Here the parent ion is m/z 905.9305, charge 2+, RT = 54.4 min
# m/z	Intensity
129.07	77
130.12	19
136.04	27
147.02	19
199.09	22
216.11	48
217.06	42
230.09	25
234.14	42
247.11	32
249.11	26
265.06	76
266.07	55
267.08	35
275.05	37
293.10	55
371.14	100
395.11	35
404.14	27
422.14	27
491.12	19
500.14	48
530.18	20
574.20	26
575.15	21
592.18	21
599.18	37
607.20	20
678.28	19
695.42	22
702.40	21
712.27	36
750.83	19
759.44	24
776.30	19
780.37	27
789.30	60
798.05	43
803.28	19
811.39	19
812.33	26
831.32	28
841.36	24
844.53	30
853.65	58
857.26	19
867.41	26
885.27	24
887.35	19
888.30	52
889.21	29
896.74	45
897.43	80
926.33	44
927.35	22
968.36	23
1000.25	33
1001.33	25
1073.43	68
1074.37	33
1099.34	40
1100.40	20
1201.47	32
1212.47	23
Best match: EYESTKFDVLVEHQS, probability 0.99
PTMs: none; Elemental formula: C80H119N19O29; Matched intensity: 51%; Cleavages seen: 12 of 14; Protein match: Uncharacterized protein (A0A913Y0X3); Residues: 164-178; Protein's organism: Exaiptasia diaphana; Termini: one end was not made by the enzyme; Residues the ladder does not order: S4-T5, Q14-S15
What each peak is: 234.14 is y2, 371.14 is y3, 500.14 is y4, 599.18 is y5, 712.27 is y6, 811.39 is y7, 926.33 is y8, 1073.43 is y9, 1201.47 is y10, 695.42 is y12++, 841.36 is y14++, 293.10 is b2, 422.14 is b3, 885.27 is b7, 1000.25 is b8, 1099.34 is b9, 1212.47 is b10, 789.30 is b13++, 750.83 is y13-H2O++, 275.05 is b2-H2O, 404.14 is b3-H2O, 491.12 is b4-H2O, 592.18 is b5-H2O, 265.06 is a2, 896.74 is p-H2O++, 136.04 is Imm-Y, 927.35 is y8 isotope, 1001.33 is b8 isotope, 1074.37 is y9 isotope, 1100.40 is b9 isotope

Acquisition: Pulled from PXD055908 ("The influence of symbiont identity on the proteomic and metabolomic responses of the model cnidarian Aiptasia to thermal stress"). The biological source of the sample is Exaiptasia diaphana. The sample: material: host tissue fraction (symbionts removed). Digested with trypsin. Spectra were recorded on Orbitrap Fusion Lumos using HCD fragmentation. Fragment masses are of low resolution, good to about 0.5 m/z.